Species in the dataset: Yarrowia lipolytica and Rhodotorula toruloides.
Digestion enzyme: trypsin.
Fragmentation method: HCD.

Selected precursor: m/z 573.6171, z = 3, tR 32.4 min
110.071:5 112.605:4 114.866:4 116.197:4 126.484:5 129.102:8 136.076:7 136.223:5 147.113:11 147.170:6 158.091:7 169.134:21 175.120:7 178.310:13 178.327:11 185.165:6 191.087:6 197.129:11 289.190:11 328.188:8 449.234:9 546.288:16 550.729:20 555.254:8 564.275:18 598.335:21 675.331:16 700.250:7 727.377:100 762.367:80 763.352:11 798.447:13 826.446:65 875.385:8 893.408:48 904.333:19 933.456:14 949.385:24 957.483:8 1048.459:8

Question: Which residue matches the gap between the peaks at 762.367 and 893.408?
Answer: With a residue mass of 131.040, methionine (M) matches the gap of 131.041.

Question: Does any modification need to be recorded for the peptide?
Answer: No.

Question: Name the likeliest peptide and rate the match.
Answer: IREGAAEVMSEEQAAK
Assignment confidence: 99%

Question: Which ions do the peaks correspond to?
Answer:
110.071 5 ?
112.605 4 ?
114.866 4 ?
116.197 4 ?
126.484 5 ?
129.102 8 y1-H2O
136.076 7 ?
136.223 5 ?
147.113 11 y1
147.170 6 ?
158.091 7 ?
169.134 21 ?
175.120 7 ?
178.310 13 ?
178.327 11 ?
185.165 6 ?
191.087 6 ?
197.129 11 ?
289.190 11 y3
328.188 8 ?
449.234 9 ?
546.288 16 y5
550.729 20 ?
555.254 8 ?
564.275 18 ?
598.335 21 b6
675.331 16 y6
700.250 7 ?
727.377 100 b7
762.367 80 y7
763.352 11 ?
798.447 13 a8
826.446 65 b8
875.385 8 y8-H2O
893.408 48 y8
904.333 19 ?
933.456 14 ?
949.385 24 ?
957.483 8 b9
1048.459 8 ?

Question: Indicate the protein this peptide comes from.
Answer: Translation initiation factor eIF-5 (Rt10032_c17g5885, A0A511KNA7, Rhodotorula toruloides), residues 185 to 200 (not unique: other genes encoding it, 2).

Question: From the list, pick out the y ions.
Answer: y1, y3, y5, y6, y7 and y8.

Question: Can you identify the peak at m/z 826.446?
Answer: The ion b8 gives the peak at m/z 826.446; it corresponds to the first 8 residues (IREGAAEV), charge 1+.

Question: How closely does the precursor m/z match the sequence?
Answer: Computed m/z 573.6174, giving -0.6 ppm error.